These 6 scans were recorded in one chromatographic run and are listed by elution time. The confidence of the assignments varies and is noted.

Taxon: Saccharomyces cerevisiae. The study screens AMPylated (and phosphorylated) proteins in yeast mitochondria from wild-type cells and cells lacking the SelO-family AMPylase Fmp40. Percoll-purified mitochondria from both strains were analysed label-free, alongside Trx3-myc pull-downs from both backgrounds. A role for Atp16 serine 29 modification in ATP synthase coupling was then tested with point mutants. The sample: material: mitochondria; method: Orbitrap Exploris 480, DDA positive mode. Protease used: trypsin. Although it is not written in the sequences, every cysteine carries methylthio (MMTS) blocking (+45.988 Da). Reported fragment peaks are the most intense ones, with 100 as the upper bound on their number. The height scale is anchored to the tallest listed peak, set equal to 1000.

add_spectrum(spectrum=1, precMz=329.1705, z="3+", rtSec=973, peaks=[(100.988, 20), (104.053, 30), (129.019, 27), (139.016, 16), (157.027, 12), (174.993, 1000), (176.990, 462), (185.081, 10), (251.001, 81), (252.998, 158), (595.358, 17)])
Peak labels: [(595.36, "y5"), (104.05, "imm(M)")]
First choice: MMQPHLTK (confidence 0.55)
Measured neutral mass: 984.490 Da

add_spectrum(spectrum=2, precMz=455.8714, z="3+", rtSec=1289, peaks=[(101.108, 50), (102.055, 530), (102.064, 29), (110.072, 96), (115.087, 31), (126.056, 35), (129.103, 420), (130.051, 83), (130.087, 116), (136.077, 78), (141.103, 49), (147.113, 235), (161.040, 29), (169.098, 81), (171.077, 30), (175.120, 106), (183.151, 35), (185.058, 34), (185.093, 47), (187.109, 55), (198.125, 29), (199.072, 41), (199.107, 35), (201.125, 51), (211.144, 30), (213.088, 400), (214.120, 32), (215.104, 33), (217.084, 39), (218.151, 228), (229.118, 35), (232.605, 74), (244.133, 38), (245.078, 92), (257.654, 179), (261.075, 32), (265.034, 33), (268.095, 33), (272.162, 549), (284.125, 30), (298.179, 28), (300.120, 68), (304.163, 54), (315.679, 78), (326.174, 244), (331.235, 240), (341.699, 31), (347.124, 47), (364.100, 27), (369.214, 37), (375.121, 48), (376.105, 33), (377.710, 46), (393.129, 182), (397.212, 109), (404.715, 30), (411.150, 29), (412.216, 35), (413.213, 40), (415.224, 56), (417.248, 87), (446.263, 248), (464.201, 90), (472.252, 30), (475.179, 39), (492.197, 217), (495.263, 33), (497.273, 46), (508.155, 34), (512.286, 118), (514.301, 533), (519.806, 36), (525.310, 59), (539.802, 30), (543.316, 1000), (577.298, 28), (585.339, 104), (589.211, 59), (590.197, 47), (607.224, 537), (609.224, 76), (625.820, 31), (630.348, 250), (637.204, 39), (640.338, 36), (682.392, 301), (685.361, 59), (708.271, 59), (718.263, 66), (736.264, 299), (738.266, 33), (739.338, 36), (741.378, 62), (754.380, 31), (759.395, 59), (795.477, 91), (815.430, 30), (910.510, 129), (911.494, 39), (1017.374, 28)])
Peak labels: [(147.11, "y1 +K"), (218.15, "y2 +A"), (331.24, "y3 +I"), (446.26, "y4 +D"), (543.32, "y5 +P"), (272.16, "y5++"), (630.35, "y6 +S"), (315.68, "y6++"), (759.40, "y7 +E"), (393.13, "b3 +KCD"), (492.20, "b4 +V"), (607.22, "b5 +D"), (736.26, "b6 +E"), (129.10, "y1-H2O"), (130.09, "y1-NH3"), (201.13, "y2-NH3"), (525.31, "y5-H2O"), (741.38, "y7-H2O"), (261.08, "b2-NH3"), (375.12, "b3-H2O"), (376.11, "b3-NH3"), (589.21, "b5-H2O"), (590.20, "b5-NH3"), (718.26, "b6-H2O"), (1017.37, "b9-H2O"), (101.11, "a1"), (464.20, "a4"), (708.27, "a6"), (185.09, "internal-SP"), (187.11, "internal-DV-CO"), (199.07, "internal-ES-H2O"), (213.09, "internal-PD"), (215.10, "internal-DV"), (217.08, "internal-ES"), (229.12, "internal-DI"), (245.08, "internal-DE"), (265.03, "internal-CD"), (300.12, "internal-SPD"), (326.17, "internal-PDI"), (364.10, "internal-CDV"), (397.21, "internal-PDIA"), (102.06, "imm(E)")]
First choice: KCDVDESPDIAK (confidence 0.99)
Modifications: only the fixed ones | Elemental formula: C55H92N14O22S2 | Bond coverage: 9 of 11 | Measured neutral mass: 1364.592 Da | Termini: one end was not made by the enzyme

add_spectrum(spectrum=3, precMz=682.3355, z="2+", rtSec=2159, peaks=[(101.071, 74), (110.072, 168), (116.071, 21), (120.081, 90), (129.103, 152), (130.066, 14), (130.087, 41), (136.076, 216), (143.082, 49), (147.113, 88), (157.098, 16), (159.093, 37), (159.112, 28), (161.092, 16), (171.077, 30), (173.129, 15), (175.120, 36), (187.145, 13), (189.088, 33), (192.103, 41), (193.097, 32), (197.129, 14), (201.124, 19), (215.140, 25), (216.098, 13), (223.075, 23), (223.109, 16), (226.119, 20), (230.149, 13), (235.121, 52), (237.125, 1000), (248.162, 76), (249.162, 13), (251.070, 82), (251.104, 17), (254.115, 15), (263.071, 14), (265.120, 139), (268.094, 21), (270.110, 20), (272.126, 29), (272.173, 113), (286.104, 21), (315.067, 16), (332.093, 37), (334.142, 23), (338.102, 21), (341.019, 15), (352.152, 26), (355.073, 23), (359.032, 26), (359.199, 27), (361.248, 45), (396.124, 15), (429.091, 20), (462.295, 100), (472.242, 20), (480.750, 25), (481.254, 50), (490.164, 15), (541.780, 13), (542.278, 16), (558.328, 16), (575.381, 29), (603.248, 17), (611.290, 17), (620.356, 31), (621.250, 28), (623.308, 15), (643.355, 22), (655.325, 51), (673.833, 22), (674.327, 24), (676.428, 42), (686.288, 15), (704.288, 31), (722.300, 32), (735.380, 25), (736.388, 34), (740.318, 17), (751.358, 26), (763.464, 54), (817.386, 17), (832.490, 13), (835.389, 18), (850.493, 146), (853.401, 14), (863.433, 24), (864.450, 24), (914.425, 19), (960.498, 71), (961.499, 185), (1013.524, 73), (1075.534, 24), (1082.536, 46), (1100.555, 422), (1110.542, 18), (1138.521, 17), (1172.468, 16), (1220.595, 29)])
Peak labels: [(175.12, "y1 +R"), (620.36, "y5"), (735.38, "y6 +D"), (863.43, "y7 +Q"), (960.50, "y8 +P"), (480.75, "y8++"), (189.09, "b2 +ST"), (472.24, "y8-NH3++"), (171.08, "b2-H2O"), (272.13, "b3-H2O"), (611.29, "b6-H2O"), (161.09, "a2"), (673.83, "precursor-NH3++"), (101.07, "imm(Q)"), (120.08, "imm(F)")]
First choice: STTNPQDFANLR (confidence 0.70)
Measured neutral mass: 1362.656 Da

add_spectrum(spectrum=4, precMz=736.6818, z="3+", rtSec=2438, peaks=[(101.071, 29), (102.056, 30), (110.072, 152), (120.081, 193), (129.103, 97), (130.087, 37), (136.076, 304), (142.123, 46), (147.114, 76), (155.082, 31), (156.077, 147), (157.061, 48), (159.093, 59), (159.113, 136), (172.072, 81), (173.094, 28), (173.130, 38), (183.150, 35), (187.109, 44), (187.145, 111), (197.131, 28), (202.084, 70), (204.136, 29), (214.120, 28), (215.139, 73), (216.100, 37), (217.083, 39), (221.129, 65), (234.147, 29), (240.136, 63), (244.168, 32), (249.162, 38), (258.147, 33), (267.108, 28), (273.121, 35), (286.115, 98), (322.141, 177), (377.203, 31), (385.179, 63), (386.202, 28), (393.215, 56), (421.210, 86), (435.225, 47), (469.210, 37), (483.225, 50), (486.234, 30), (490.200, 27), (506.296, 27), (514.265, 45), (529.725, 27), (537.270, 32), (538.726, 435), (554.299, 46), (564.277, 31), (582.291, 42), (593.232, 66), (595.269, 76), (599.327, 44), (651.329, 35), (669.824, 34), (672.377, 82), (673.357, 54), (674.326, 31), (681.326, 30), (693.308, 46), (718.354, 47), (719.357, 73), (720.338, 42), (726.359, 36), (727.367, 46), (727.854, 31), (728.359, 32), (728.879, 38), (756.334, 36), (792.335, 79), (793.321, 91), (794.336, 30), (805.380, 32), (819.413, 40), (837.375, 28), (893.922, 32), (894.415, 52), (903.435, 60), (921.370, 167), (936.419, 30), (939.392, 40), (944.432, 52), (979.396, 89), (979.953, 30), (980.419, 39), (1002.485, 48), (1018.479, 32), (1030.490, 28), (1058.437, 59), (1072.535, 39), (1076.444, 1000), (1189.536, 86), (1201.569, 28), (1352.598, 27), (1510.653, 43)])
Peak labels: [(156.08, "y1 +H"), (793.32, "y7"), (979.40, "y9 +GE"), (490.20, "y9++"), (1076.44, "y10 +P"), (538.73, "y10++"), (1189.54, "y11 +I"), (595.27, "y11++"), (1352.60, "y12 +Y"), (1510.65, "y14 +SA"), (805.38, "y15++ +V"), (215.14, "b2 +LT"), (386.20, "b4 +NG"), (267.11, "y2-H2O"), (1058.44, "y10-H2O"), (529.73, "y10-H2O++"), (197.13, "b2-H2O"), (483.23, "b5-NH3"), (582.29, "b6-NH3"), (1002.49, "b10-NH3"), (1018.48, "b20-NH3++"), (187.15, "a2"), (155.08, "internal-PG"), (159.11, "internal-VS-CO"), (172.07, "internal-NG"), (187.11, "internal-VS"), (214.12, "internal-NV"), (216.10, "internal-TN"), (240.14, "internal-VSA-H2O"), (258.15, "internal-VSA"), (273.12, "internal-TNG"), (286.12, "internal-NGN"), (322.14, "internal-SAY"), (421.21, "internal-VSAY"), (435.23, "internal-SAYI"), (593.23, "internal-PGEGHD"), (101.07, "imm(Q)"), (102.06, "imm(E)"), (110.07, "imm(H)"), (136.08, "imm(Y)")]
First choice: LTNGNVVSAYIPGEGHDAQEH (confidence 0.99)
Modifications: none | Elemental formula: C94H142N28O34 | Bond coverage: 10 of 20 | Measured neutral mass: 2207.024 Da | Termini: one end was not made by the enzyme

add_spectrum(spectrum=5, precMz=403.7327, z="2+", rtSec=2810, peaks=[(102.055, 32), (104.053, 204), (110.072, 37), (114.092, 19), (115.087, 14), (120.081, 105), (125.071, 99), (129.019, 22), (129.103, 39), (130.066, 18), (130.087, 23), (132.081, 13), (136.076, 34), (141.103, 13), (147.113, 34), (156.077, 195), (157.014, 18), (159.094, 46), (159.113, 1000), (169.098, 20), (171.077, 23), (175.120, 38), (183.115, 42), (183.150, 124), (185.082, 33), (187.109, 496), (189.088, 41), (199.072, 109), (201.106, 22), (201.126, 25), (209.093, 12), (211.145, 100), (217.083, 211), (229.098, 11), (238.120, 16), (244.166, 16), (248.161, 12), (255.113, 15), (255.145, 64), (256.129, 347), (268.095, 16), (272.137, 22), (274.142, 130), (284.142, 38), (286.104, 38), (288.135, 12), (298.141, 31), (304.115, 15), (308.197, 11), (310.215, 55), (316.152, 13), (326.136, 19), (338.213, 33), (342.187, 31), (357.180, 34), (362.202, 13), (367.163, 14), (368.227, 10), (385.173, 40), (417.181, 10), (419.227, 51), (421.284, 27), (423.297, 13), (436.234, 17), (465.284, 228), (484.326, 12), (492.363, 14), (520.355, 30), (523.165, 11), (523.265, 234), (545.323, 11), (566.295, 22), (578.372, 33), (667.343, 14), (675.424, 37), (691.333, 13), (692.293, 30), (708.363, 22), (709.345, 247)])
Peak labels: [(156.08, "y1 +H"), (255.15, "y2 +V"), (368.23, "y3 +L"), (465.28, "y4 +P"), (578.37, "y5 +L"), (675.42, "y6 +P"), (338.21, "y6++"), (229.10, "b2 +MP"), (342.19, "b3 +L"), (201.11, "a2"), (104.05, "imm(M)"), (110.07, "imm(H)")]
First choice: MPLPLVH (confidence 0.85)
Modifications: none | Elemental formula: C38H63N9O8S | Bond coverage: 6 of 6 | Measured neutral mass: 805.451 Da | Termini: one end was not made by the enzyme

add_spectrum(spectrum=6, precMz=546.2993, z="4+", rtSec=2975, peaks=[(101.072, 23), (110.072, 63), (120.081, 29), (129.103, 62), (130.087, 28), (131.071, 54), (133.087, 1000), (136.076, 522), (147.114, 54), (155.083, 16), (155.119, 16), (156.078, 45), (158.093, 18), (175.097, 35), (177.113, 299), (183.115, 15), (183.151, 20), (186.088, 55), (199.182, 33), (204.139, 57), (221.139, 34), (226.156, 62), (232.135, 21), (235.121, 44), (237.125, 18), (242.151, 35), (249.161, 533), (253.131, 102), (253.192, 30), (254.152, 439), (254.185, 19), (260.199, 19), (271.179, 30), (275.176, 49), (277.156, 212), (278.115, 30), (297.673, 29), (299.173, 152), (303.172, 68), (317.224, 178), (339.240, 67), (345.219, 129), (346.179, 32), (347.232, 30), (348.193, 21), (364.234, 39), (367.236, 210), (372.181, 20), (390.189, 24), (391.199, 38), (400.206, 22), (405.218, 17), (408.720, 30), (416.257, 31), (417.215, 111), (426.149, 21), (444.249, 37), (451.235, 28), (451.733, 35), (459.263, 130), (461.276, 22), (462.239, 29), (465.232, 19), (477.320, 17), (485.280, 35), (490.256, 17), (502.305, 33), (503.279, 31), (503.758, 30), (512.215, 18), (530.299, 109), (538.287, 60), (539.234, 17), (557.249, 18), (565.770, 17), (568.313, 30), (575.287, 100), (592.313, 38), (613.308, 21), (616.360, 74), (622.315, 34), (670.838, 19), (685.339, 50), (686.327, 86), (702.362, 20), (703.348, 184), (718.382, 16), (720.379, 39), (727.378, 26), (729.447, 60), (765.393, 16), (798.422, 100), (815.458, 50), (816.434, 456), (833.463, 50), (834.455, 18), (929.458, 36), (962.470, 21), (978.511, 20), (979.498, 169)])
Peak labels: [(156.08, "y1 +H"), (253.13, "y2 +P"), (390.19, "y3 +H"), (503.28, "y4 +L"), (616.36, "y5 +I"), (729.45, "y6 +I"), (237.13, "b6+++"), (929.46, "b8 +GY"), (465.23, "b8++"), (622.32, "b12++"), (670.84, "b13++ +P"), (727.38, "b14++ +L"), (235.12, "y2-H2O"), (372.18, "y3-H2O"), (346.18, "b6-H2O++"), (613.31, "b12-H2O++"), (718.38, "b14-H2O++"), (110.07, "imm(H)"), (136.08, "imm(Y)")]
First choice: HKNEISGYIGSGPLIILHPH (confidence 0.90)
Modifications: none | Elemental formula: C100H156N28O27 | Bond coverage: 10 of 19 | Measured neutral mass: 2181.168 Da | Termini: one end was not made by the enzyme